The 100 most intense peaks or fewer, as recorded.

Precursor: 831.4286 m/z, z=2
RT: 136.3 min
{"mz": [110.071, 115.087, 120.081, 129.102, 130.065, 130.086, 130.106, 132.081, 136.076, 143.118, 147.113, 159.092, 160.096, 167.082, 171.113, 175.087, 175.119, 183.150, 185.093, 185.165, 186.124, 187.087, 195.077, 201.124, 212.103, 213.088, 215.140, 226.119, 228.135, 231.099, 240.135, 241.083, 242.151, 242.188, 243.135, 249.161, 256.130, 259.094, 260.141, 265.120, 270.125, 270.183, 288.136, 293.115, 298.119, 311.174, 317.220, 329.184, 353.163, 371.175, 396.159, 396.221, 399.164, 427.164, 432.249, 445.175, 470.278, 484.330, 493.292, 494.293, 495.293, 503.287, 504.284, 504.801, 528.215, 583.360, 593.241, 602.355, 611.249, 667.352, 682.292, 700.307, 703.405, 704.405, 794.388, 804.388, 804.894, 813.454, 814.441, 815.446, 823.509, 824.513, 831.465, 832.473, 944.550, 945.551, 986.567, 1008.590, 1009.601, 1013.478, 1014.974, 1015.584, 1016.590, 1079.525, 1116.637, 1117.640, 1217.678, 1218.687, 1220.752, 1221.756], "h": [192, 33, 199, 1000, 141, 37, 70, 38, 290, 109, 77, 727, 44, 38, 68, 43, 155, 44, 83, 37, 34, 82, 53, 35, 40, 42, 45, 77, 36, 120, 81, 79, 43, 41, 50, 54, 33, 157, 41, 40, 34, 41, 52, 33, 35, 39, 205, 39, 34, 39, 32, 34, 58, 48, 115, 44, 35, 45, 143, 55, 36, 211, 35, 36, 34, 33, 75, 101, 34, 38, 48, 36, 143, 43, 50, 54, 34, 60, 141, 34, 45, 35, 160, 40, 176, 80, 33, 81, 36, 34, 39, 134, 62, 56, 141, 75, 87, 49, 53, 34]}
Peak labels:
y1: 147.113
y3: 317.220
y4: 432.249
y5: 503.287
y6: 602.355
y7: 703.405
y9: 944.550
y10: 1015.584
y11: 1116.637
y12: 1217.678
b2: 259.094
b3: 445.175
y1-H2O: 129.102
y1-NH3: 130.086
y2-H2O: 242.188
y8-H2O: 813.454
y8-NH3: 814.441
b2-H2O: 241.083
b3-H2O: 427.164
b4-H2O: 528.215
b6-H2O: 700.307
a2: 231.099
QTV-H2O internal: 311.174
QTV internal: 329.184
immonium W: 159.092
y1-H2O iso1: 130.106
immonium W iso1: 160.096
y7 iso1: 704.405
y8-NH3 iso1: 815.446
y9 iso1: 945.551
y10 iso1: 1016.590
y11 iso1: 1117.640
y12 iso1: 1218.687
Best match: EEWTTAIQTVADGLK - 99%
Modified residues: none; Formula: C73H116N18O26; Precursor mass error: +7.1 ppm; Matched intensity: 52%; Bond coverage: 11 of 14; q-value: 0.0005; Source protein: RAC-alpha serine/threonine-protein kinase (AKT1, P31749); Protein's organism: Homo sapiens; Measured neutral mass: 1660.843 Da; Order not fixed by the main ion series: I7-Q8, G13-L14

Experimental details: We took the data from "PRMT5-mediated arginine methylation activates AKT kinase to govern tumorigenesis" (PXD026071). The sample is from Homo sapiens. Experimental condition: strain: HEK293T; material: cells; genotype: HA-AKT1 overexpression; time: 48 h post transfection; extract: HA immunoprecipitation, AKT1 gel band. For digestion, trypsin was used. Spectra were recorded on Orbitrap Fusion Lumos using HCD fragmentation.